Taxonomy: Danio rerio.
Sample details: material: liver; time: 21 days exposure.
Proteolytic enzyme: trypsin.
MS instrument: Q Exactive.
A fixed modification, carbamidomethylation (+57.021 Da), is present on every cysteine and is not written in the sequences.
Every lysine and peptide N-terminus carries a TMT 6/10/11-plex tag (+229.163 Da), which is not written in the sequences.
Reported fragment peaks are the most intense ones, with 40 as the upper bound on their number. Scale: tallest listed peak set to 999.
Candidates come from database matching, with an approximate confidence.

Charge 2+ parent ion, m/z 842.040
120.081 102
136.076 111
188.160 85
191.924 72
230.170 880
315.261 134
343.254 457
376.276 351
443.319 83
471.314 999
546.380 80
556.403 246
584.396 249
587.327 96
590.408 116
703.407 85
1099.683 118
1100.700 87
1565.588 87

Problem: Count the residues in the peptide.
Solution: It has 11 residues.

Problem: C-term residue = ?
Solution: The residue is lysine (K).

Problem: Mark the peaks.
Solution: 376.276 [y1], 590.408 [y3], 1099.683 [y8], 343.254 [b1], 471.314 [b2], 584.396 [b3], 315.261 [a1], 443.319 [a2], 556.403 [a3], 230.170 [intact tag]

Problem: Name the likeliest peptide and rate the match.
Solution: IQIPLLADLTK (confidence 99%)

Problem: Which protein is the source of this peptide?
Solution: Thioredoxin-dependent peroxide reductase, mitochondrial (prdx3, Q5BJB9), residues 151 to 161.

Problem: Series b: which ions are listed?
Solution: b1, b2 and b3.

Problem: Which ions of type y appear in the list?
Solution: y1, y3 and y8.